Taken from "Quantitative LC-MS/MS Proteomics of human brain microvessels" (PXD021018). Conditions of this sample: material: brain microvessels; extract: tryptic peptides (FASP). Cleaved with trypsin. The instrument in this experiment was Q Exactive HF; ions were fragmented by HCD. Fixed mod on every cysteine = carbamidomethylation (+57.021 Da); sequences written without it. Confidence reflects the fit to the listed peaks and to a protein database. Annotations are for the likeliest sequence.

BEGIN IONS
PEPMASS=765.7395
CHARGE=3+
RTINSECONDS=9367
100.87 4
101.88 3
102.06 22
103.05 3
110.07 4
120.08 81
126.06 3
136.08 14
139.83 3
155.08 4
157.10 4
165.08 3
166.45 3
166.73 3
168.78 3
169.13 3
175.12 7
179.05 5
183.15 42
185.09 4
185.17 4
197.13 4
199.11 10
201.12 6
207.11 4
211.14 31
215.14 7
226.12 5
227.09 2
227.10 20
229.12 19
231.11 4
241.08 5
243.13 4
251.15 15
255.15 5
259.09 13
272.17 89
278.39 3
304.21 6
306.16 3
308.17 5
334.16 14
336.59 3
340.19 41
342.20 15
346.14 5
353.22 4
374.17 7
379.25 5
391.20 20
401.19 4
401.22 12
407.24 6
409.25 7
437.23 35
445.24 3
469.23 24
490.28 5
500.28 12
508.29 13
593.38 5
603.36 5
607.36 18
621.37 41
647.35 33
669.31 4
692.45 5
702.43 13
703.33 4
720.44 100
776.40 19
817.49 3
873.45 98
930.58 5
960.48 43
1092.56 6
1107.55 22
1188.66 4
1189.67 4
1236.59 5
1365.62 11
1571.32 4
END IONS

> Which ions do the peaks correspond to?
175.12 y(1); 272.17 y(2); 401.22 y(3); 500.28 y(4); 647.35 y(5); 776.40 y(6); 873.45 y(7); 437.23 y(7)(2+); 960.48 y(8); 1107.55 y(9); 1236.59 y(10); 1365.62 y(11); 251.15 b(2); 308.17 b(3); 407.24 b(4); 508.29 b(5); 621.37 b(6); 720.44 b(7); 817.49 b(8); 409.25 b(8)(2+); 930.58 b(9); 1188.66 b(11); 255.15 y(2)-NH3; 490.28 b(5)-H2O; 603.36 b(6)-H2O; 702.43 b(7)-H2O; 379.25 a(4); 593.38 a(6); 692.45 a(7); 157.10 internal GV; 169.13 internal VP-CO; 183.15 internal PI-CO; 185.09 internal SP; 197.13 internal VP; 199.11 internal PE-CO; 201.12 internal VT; 211.14 internal PI; 215.14 internal TL; 227.10 internal PE; 229.12 internal VE; 241.08 internal EE-H2O; 243.13 internal IE; 259.09 internal EE; 340.19 internal PIE; 374.17 internal PEF; 469.23 internal PIEE; 703.33 internal PIEEFS; 102.06 E immonium; 110.07 H immonium; 120.08 F immonium; 1189.67 b(11) 13C

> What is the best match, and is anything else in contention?
LHGVTLVPIEEFSPEFVEPR, probability 0.99